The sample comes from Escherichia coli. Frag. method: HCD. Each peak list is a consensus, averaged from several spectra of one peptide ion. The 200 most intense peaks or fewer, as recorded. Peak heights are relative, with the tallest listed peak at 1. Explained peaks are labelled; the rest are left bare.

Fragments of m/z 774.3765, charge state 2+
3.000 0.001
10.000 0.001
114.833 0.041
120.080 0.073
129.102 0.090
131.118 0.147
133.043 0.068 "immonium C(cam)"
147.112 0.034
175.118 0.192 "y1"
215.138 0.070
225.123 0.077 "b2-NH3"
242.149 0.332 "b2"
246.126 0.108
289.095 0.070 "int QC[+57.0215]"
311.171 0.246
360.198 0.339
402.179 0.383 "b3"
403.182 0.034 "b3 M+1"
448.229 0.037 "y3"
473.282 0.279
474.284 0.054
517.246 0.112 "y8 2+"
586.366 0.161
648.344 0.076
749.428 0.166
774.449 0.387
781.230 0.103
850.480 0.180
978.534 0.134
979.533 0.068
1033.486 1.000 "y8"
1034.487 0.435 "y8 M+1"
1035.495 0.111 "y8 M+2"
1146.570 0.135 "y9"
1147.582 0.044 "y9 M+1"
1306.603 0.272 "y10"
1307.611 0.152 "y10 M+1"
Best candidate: LQC[+57.0215]LPC[+57.0215]TQVWSR
Estimated confidence: probable
Monoisotopic mass: 1546.7385 Da | Share of listed intensity explained: 56% | Backbone bonds with an ion: 5 of 11 | Source protein: Lipopolysaccharide 1,2-glucosyltransferase (waaJ, P27129) | Location: 96-107 | Species: Escherichia coli | Order not shown by the fragments: L1-Q2, P5-V9, W10-S11